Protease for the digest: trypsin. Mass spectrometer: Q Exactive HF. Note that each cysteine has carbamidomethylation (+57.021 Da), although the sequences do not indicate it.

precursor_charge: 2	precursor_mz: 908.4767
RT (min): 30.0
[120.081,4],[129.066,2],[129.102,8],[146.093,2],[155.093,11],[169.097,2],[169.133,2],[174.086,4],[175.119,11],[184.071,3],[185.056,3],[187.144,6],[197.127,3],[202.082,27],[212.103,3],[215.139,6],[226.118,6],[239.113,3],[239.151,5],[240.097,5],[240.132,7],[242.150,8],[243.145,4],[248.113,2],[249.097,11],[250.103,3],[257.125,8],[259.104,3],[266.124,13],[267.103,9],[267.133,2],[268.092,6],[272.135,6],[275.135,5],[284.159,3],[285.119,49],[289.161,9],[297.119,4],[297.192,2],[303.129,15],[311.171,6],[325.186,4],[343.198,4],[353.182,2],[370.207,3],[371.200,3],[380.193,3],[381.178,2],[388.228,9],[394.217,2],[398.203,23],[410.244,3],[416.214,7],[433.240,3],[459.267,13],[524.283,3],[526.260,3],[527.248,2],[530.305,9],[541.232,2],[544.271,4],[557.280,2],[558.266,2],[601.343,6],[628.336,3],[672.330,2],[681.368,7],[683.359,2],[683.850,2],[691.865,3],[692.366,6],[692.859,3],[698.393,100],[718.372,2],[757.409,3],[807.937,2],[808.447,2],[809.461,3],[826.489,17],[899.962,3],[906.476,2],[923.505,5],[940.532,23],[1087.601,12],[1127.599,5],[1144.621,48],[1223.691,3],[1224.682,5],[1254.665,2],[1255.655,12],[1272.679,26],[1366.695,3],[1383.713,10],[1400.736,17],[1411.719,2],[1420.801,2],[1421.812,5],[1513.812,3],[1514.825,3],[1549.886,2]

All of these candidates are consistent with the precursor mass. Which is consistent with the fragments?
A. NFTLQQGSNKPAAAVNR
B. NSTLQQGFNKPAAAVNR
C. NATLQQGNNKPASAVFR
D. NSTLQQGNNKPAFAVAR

The answer is B, NSTLQQGFNKPAAAVNR. b and y ions that find a matching peak: 9 for A, 21 for B, 1 for C and 13 for D.

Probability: 99%
What each peak is:
y1 175.12
y2 289.16
y3 388.23
y4 459.27
y5 530.31
y6 601.34
y7 698.39
y8 826.49
y9 940.53
y10 1087.60
y11 1144.62
y12 1272.68
y13 1400.74
y14 1513.81
y14++ 757.41
y15++ 807.94
b2 202.08
b3 303.13
b4 416.21
b5 544.27
b6 672.33
y2-NH3 272.14
y3-NH3 371.20
y7-NH3 681.37
y8-NH3 809.46
y9-NH3 923.51
y11-NH3 1127.60
y12-NH3 1255.66
y12-NH3++ 628.34
y13-NH3 1383.71
b2-H2O 184.07
b2-NH3 185.06
b3-H2O 285.12
b4-H2O 398.20
b5-H2O 526.26
b5-NH3 527.25
a2 174.09
a3 275.14
p-NH3++ 899.96
internal PA 169.10
internal TL-CO 187.14
internal TL-H2O 197.13
internal TL 215.14
internal PAA 240.13
internal LQ 242.15
internal NK 243.15
internal QQ 257.13
internal KPA 297.19
internal PAAA 311.17
internal TLQ-H2O 325.19
internal TLQ 343.20
internal LQQ 370.21
internal PAAAVN 524.28
imm F 120.08
y14 13C 1514.83